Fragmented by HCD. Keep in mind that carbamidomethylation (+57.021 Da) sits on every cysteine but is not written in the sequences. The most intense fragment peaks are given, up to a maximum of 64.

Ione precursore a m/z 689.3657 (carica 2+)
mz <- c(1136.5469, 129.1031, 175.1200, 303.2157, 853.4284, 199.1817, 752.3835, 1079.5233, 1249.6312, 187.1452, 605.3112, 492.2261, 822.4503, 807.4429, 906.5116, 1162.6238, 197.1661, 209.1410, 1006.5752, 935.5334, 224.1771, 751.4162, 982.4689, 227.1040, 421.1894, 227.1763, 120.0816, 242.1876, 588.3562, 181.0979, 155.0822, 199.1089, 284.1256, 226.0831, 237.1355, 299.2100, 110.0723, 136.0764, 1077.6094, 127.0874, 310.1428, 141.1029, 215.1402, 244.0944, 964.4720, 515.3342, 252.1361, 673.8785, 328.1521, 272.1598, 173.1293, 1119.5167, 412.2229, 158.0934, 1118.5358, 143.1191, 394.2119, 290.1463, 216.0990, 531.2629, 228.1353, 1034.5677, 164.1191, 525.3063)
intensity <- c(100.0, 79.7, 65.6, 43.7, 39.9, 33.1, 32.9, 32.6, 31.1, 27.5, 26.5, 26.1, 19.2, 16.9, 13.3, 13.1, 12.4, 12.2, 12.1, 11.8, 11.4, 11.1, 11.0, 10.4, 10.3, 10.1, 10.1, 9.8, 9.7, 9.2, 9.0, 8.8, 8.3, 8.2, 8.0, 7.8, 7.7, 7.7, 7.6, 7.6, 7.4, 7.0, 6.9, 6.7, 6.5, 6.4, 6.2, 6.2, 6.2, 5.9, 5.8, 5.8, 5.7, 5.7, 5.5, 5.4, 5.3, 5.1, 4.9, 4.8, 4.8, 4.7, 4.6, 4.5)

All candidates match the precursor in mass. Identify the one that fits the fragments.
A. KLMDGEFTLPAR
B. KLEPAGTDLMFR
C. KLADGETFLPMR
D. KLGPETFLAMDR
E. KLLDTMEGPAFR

Candidate D. The number of matched b and y ions is 4 for A, 4 for B, 4 for C, 14 for D and 4 for E.

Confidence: confident
Peak identities: 175.1200 = y1 +R, 290.1463 = y2 +D, 421.1894 = y3 +M, 492.2261 = y4 +A, 605.3112 = y5 +L, 752.3835 = y6 +F, 853.4284 = y7 +T, 982.4689 = y8 +E, 1079.5233 = y9 +P, 1136.5469 = y10 +G, 1249.6312 = y11 +L, 242.1876 = b2 +KL, 299.2100 = b3 +G, 525.3063 = b5 +PE, 158.0934 = y1-NH3, 531.2629 = y9-H2O++, 1118.5358 = y10-H2O, 1119.5167 = y10-NH3, 224.1771 = b2-H2O, 127.0874 = internal GP-CO, 155.0822 = internal GP, 199.1089 = internal PE-CO, 227.1040 = internal PE, 284.1256 = internal GPE, 310.1428 = internal PET-H2O, 328.1521 = internal PET, 120.0816 = immonium F